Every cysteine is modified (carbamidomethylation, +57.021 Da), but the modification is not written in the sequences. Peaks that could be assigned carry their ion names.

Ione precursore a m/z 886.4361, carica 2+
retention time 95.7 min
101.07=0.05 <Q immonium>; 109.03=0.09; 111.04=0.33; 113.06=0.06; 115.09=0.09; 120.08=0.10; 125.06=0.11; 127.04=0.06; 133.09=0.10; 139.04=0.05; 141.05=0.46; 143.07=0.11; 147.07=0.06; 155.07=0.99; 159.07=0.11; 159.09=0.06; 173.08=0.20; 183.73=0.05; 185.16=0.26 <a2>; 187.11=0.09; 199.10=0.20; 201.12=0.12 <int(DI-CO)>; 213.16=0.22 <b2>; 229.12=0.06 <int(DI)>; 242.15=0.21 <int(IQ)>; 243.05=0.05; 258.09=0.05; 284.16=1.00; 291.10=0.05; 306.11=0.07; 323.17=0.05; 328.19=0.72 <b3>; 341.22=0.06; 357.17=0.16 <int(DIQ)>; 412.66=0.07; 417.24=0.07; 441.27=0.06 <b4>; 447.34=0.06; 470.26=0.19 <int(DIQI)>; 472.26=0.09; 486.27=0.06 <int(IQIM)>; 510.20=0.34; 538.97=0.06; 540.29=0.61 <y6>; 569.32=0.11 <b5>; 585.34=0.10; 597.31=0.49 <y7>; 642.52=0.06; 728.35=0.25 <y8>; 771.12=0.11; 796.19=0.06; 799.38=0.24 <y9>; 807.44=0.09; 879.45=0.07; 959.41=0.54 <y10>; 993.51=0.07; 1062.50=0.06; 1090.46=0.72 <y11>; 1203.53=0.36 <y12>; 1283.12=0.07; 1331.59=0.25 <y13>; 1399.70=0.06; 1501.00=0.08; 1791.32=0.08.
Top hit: LVDIQIMCAMGPPGGGR - 99%
Elemental formula: C74H126N22O22S3; Monoisotopic mass: 1770.8579 Da; Explained intensity: 48%; Bond coverage: 10 of 16; Protein: Dynein axonemal heavy chain 7 (DNAH7, Q8WXX0); Protein positions: 2083-2099; Organism: Homo sapiens

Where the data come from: The sample comes from Homo sapiens. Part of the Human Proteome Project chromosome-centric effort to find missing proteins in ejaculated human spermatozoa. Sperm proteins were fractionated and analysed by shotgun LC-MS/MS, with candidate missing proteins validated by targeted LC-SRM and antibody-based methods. Recorded for this sample: material: ejaculated spermatozoa. Digest: trypsin. MS2 fragmentation method: HCD.